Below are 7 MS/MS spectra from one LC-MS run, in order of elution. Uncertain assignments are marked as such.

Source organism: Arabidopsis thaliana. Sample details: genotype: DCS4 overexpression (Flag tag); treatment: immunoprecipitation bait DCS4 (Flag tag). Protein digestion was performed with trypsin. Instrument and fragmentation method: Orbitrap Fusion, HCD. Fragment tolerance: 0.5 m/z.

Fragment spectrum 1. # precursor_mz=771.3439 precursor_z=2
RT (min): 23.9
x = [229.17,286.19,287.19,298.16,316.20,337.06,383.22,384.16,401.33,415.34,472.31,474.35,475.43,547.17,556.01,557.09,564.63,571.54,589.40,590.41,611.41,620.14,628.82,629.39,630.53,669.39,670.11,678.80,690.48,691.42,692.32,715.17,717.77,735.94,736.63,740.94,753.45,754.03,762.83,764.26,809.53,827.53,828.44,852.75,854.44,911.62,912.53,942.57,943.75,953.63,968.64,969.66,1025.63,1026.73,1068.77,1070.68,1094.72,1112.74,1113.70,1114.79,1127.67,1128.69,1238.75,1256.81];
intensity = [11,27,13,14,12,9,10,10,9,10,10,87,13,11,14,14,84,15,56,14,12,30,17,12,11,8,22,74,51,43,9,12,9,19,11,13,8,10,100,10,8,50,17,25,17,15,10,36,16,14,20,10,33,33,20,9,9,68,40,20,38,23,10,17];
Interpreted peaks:
474.35,y(4)
589.40,y(5)
690.48,y(6)
827.53,y(7)
942.57,y(8)
1070.68,y(9)
1127.67,y(10)
564.63,y(10)++
1256.81,y(11)
678.80,y(12)++
735.94,y(13)++
286.19,b(3)
415.34,b(4)
472.31,b(5)
953.63,b(9)
809.53,y(7)-H2O
620.14,b(12)++ or y(11)-H2O++
1238.75,b(12) or y(11)-H2O
762.83,p-H2O++
475.43,y(4) M+1
590.41,y(5) M+1
828.44,y(7) M+1
943.75,y(8) M+1
1128.69,y(10) M+1
Assignment: ADVEGQDHTN(+0.98)GIER
Conf.: 98%
Backbone bonds with an ion: 10 of 13 | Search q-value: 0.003 | Stretches of unproven order: G11-R14

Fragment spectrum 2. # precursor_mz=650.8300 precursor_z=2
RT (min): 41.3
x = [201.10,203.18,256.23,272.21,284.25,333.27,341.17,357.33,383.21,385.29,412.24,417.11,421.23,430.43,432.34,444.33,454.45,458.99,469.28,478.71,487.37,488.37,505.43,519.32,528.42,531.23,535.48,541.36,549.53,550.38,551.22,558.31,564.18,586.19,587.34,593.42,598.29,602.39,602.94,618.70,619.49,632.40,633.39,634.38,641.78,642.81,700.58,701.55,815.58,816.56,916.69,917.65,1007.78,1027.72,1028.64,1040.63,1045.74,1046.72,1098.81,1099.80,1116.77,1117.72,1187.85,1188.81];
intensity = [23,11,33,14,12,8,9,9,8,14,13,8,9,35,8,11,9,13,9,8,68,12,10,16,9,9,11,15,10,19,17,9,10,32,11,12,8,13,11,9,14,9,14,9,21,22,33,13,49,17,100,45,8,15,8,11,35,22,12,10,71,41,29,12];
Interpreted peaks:
333.27,y(2)
430.43,y(3)
487.37,y(4)
815.58,y(7)
916.69,y(8)
458.99,y(8)++
1045.74,y(9)
1116.77,y(10)
1187.85,y(11)
256.23,b(3)
385.29,b(4)
357.33,a(4)
488.37,y(4) M+1
816.56,y(7) M+1
917.65,y(8) M+1
1046.72,y(9) M+1
1117.72,y(10) M+1
1188.81,y(11) M+1
Assignment: LAAETNN(+0.98)VGPWK
Conf.: 60%
Next best: LAAETN(+0.98)NVGPWK 40%

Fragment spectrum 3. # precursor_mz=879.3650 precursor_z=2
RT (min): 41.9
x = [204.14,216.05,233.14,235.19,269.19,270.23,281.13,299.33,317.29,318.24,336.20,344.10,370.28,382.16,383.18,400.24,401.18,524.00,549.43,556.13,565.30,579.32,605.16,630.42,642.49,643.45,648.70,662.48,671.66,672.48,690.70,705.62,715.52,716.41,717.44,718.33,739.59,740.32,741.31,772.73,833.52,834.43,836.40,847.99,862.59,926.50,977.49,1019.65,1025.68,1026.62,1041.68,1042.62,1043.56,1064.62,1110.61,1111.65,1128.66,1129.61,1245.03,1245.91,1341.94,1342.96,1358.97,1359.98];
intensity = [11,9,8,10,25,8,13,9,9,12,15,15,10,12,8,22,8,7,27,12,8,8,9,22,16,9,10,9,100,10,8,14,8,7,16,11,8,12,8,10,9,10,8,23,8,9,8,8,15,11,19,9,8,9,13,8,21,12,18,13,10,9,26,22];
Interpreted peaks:
269.19,y(2)
370.28,y(3)
630.42,y(5)
717.44,y(6)
400.24,b(3)
740.32,b(6)
926.50,b(7)
1128.66,b(9)
739.59,y(12)-H2O++
382.16,b(3)-H2O
1110.61,b(9)-H2O
235.19,a(2)
401.18,b(3) M+1
1111.65,b(9)-H2O M+1
1129.61,b(9) M+1
Assignment: M(+15.99)DHPENWDSPYTLH
Conf.: 98%
Backbone bonds with an ion: 7 of 13 | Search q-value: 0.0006 | Taxon: Arabidopsis thaliana | Stretches of unproven order: M1-H3, P4-N6, P10-Y11, L13-H14

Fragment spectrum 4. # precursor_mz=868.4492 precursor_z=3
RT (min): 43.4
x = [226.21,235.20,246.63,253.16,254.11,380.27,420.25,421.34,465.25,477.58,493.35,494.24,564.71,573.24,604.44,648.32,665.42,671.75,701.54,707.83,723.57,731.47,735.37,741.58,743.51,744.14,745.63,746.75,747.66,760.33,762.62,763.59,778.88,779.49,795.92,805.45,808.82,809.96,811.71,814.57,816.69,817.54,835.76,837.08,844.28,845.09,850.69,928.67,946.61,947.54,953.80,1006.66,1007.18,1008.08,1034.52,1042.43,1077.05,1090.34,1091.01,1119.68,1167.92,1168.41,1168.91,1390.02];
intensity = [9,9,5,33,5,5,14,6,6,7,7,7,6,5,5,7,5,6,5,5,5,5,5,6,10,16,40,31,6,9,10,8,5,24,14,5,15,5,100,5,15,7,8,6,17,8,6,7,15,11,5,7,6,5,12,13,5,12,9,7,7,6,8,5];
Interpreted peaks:
253.16,y(2)
745.63,y(7)
816.69,y(8)
953.80,y(9)
743.51,y(14)++
835.76,y(16)++
1006.66,y(20)++
235.20,y(2)-H2O
817.54,y(8) M+1
Assignment: TAPPPQPSSAPSPPPQIHAPPGQLPH
Conf.: 90%
Backbone bonds with an ion: 7 of 25 | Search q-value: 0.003 | Taxon: Arabidopsis thaliana | Stretches of unproven order: T1-Q6, P7-A10, P11-S12, P13-I17, P20-L24, P25-H26

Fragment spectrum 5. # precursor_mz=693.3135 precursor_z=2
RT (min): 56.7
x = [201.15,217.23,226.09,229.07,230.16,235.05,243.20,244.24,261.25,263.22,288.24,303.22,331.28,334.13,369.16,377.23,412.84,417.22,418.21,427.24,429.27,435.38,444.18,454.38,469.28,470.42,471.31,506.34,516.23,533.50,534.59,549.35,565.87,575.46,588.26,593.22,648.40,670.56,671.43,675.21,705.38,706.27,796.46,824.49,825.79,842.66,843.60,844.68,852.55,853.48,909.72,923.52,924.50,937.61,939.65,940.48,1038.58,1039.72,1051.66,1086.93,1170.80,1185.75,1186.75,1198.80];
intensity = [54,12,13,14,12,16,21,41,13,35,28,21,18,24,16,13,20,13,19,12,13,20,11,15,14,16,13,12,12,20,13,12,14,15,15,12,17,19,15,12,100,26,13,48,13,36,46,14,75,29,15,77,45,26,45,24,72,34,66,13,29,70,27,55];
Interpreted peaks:
244.24,y(2)
331.28,y(3)
533.50,y(5)
648.40,y(6)
705.38,y(7)
852.55,y(8)
923.52,y(9)
1038.58,y(10)
1185.75,y(11)
201.15,b(2)
435.38,a(4)
506.34,a(5)
516.23,y(5)-NH3 or b(5)-H2O
706.27,y(7) M+1
924.50,y(9) M+1
1039.72,y(10) M+1
1186.75,y(11) M+1
Assignment: SLFDAFGDDSSPK
Conf.: 99%
Backbone bonds with an ion: 9 of 12 | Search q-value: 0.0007 | Stretches of unproven order: S1-L2, D9-S10, P12-K13

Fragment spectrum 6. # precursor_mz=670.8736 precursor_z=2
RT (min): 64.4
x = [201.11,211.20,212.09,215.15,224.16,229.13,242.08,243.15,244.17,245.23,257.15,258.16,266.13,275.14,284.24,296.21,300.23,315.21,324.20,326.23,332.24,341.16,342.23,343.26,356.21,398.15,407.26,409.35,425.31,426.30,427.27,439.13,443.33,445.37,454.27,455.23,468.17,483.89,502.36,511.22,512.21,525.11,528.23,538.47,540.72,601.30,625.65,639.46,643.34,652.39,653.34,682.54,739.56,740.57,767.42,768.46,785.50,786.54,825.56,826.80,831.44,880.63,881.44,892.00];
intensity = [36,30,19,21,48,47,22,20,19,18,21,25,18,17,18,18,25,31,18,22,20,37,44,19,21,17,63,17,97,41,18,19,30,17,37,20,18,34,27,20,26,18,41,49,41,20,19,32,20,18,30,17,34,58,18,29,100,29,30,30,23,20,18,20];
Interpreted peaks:
275.14,y(2)
332.24,y(3)
445.37,y(4)
502.36,y(5)
601.30,y(6)
785.50,y(8)
229.13,b(2)
342.23,b(3)
443.33,b(4)
653.34,b(6)
740.57,b(7)
257.15,y(2)-H2O
258.16,y(2)-NH3
767.42,y(8)-H2O
768.46,y(8)-NH3
211.20,b(2)-H2O
324.20,b(3)-H2O
425.31,b(4)-H2O
538.47,b(5)-H2O
201.11,a(2)
786.54,y(8) M+1
Assignment: EVLTLPSVGIGQQ
Conf.: 99%
Backbone bonds with an ion: 10 of 12 | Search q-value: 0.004 | Stretches of unproven order: E1-V2

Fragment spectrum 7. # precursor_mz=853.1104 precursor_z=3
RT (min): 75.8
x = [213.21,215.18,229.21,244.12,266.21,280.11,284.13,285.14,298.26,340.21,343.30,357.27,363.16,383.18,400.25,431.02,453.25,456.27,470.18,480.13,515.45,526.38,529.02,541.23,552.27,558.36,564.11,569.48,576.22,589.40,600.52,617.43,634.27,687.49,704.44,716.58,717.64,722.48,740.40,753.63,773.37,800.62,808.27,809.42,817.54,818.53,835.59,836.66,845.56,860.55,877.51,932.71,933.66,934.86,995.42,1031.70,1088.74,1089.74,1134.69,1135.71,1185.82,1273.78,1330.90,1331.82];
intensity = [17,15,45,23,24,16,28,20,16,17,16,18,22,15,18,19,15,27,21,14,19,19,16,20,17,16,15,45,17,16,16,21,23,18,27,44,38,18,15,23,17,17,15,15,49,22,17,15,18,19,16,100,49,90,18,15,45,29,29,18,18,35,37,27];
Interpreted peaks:
229.21,y(2)
716.58,y(6)
845.56,y(7)
932.71,y(8)
1031.70,y(9)
1088.74,y(10)
1273.78,y(12)
213.21,b(2)
456.27,b(4)
753.63,b(7)
1185.82,b(11)
835.59,b(8)-NH3
569.48,y(5) or b(5)
995.42,y(19)++ or b(19)++
933.66,y(8) M+1
1089.74,y(10) M+1
Assignment: LVDQLPSVFGEVGQGVSEFRPSPL
Conf.: 99%
Backbone bonds with an ion: 11 of 23 | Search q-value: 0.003 | Stretches of unproven order: L1-V2, D3-Q4, L5-S7, V8-E11, G13-Q14, F19-S22, P23-L24